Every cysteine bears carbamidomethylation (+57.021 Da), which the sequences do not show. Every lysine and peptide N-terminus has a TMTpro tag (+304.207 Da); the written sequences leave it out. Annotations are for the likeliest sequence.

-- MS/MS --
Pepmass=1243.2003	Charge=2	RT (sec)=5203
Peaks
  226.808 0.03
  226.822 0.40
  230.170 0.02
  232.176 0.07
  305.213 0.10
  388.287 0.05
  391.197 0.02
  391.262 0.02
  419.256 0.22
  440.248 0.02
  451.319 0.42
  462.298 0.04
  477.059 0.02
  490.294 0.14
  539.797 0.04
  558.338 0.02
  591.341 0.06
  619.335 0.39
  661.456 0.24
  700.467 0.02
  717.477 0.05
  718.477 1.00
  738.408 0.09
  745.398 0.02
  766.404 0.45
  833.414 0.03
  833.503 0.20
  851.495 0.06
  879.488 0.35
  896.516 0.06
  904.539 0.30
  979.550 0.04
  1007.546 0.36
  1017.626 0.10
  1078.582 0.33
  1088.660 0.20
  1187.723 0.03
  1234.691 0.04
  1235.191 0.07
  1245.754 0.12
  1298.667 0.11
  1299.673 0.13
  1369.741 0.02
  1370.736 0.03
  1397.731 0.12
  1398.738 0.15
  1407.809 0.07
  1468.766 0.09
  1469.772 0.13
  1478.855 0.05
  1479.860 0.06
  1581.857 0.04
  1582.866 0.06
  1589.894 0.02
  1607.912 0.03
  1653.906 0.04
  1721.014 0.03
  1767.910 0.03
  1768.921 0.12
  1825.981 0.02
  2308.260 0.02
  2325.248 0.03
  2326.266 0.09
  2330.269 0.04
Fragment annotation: y1 +K (451.32), y3 +PL (661.46), y4 +G (718.48), y5 +D (833.50), y6 +A (904.54), y7 +I (1017.63), y8 +A (1088.66), y9 +V (1187.72), y11 +YG (1407.81), y12 +A (1478.86), b1 +N (419.26), b2 +A (490.29), b3 +E (619.34), b4 +F (766.40), b5 +L (879.49), b6 +Q (1007.55), b7 +A (1078.58), b9 +YG (1298.67), b10 +V (1397.73), b11 +A (1468.77), b12 +I (1581.86), b14 +AD (1767.91), y4-18 (700.47), y13-17 (1589.89), y14-18^2 (851.50), a1 (391.26), a2 (462.30), a3 (591.34), a4 (738.41), a6 (979.55), a10 (1369.74), parent-17^2 (1234.69), internal AYGV (391.20), tag ion (305.21), parent-17^2 13C (1235.19), b9 13C (1299.67), b10 13C (1398.74), b11 13C (1469.77), y12 13C (1479.86), b12 13C (1582.87)
Peptide call: NAEFLQAYGVAIADGPLK - almost certain
Theoretical neutral mass: 2484.3874 Da | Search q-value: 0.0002

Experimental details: The protein sample was treated with trypsin for digestion. Acquisition instrument: Orbitrap Fusion Lumos.